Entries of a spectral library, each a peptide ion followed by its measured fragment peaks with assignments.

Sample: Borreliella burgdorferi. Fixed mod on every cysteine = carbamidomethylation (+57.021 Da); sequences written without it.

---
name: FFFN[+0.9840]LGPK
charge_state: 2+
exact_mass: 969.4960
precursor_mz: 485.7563
mz: [84.045, 84.081, 86.097, 87.056, 102.055, 120.081, 129.103, 130.087, 136.076, 143.118, 147.113, 157.098, 157.134, 171.113, 173.129, 175.119, 185.092, 185.129, 197.129, 213.087, 215.140, 226.156, 231.171, 232.141, 243.135, 244.166, 245.129, 256.166, 267.150, 268.130, 271.129, 286.141, 295.145, 299.125, 302.208, 320.677, 327.240, 330.149, 338.688, 345.225, 355.235, 356.147, 361.188, 387.204, 389.183, 391.235, 397.188, 405.214, 412.223, 415.199, 432.258, 433.209, 474.272, 492.283, 502.268, 519.290, 530.262, 548.273, 561.305, 579.315, 589.303, 651.824, 652.325, 658.357, 676.368, 823.436]
y: [3, 5, 14, 3, 4, 100, 8, 1, 1, 5, 4, 2, 4, 8, 1, 1, 3, 9, 1, 1, 2, 4, 5, 2, 1, 24, 1, 25, 57, 7, 1, 7, 5, 2, 2, 1, 5, 2, 31, 1, 5, 2, 1, 3, 2, 7, 1, 9, 2, 7, 3, 9, 1, 6, 1, 4, 2, 1, 1, 17, 1, 2, 2, 4, 74, 2]
ion: [null, "immonium K-NH3", "immonium L/I", null, null, "immonium F", "y1-H2O+", "y1-NH3+", null, "LG-CO internal", "y1+", null, null, "LG internal", null, null, null, null, null, null, null, "y2-H2O+", null, null, null, "y2+", null, null, "a2+", null, null, "N[+0.9840]LG internal", "b2+", null, null, null, null, null, "y6++", null, null, null, null, null, null, null, null, null, "y7++", null, null, "FN[+0.9840]LG internal", null, null, null, null, null, null, null, null, null, null, null, null, "y6+", "y7+"]
Certainty: confident, 98%

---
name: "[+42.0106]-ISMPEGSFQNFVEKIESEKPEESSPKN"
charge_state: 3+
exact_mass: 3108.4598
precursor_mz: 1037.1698
mz: [120.081, 129.102, 157.097, 178.208, 183.056, 183.113, 199.108, 201.124, 213.087, 226.119, 226.155, 227.103, 240.135, 244.130, 284.125, 353.146, 357.159, 358.210, 448.736, 528.256, 532.274, 646.285, 661.319, 670.855, 699.320, 750.359, 755.359, 768.369, 828.361, 857.413, 870.388, 879.439, 887.412, 896.464, 907.100, 907.407, 912.774, 924.420, 925.450, 941.446, 971.503, 995.492, 1001.167, 1006.466, 1010.466, 1015.507, 1046.018, 1067.549, 1075.564, 1101.537, 1110.047, 1117.534, 1129.551, 1135.506, 1144.549, 1146.595, 1147.601, 1157.537, 1158.540, 1172.658, 1181.052, 1183.580, 1190.058, 1214.558, 1227.097, 1228.572, 1231.583, 1247.093, 1255.606, 1263.601, 1302.629, 1311.622, 1315.607, 1320.129, 1340.691, 1341.684, 1342.622, 1343.603, 1350.646, 1351.138, 1357.708, 1359.653, 1360.142, 1368.654, 1376.688, 1428.688, 1473.711, 1477.689, 1505.729, 1543.711, 1544.721, 1573.801, 1601.801, 1644.764, 1661.790, 1662.793, 1721.801, 1730.846, 1829.905, 1849.895]
y: [10, 34, 19, 18, 4, 4, 5, 5, 5, 20, 18, 9, 4, 43, 6, 4, 8, 15, 94, 4, 4, 4, 4, 9, 5, 4, 5, 5, 25, 31, 4, 5, 38, 100, 6, 7, 24, 4, 6, 25, 4, 4, 15, 6, 16, 10, 6, 7, 8, 4, 4, 4, 4, 7, 5, 4, 7, 4, 5, 4, 5, 6, 10, 8, 5, 4, 12, 6, 22, 7, 14, 6, 5, 13, 4, 5, 7, 5, 4, 9, 4, 14, 31, 82, 6, 4, 12, 7, 9, 6, 7, 5, 9, 4, 4, 5, 6, 8, 4, 10]
ion: ["immonium F", null, null, null, null, null, null, null, null, null, null, null, null, "y2-NH3+", "PEG internal", null, null, "y3+", null, null, "y5+", "PEGSFQ internal", "y6+", null, null, null, null, null, null, "y15-NH3++", "y8-NH3+", null, "y8+", null, null, null, "y24+++", null, null, null, null, null, null, null, null, "y9+", "y18++", null, null, "y19-NH3++", "y19++", null, null, null, "y10+", null, null, null, null, null, null, "y20++", null, "y11-NH3+", "y21++", null, "y11+", "y22-NH3++", "y22++", null, null, "y23-NH3++", null, "y23++", null, null, "y12-H2O+", "y12-NH3+", null, null, null, "y24-H2O++", "y24-NH3++", "y24++", null, null, "y13+", "y26++", null, null, null, null, "y14+", null, null, null, null, "y15+", "y16+", null]
Certainty: probable, 90%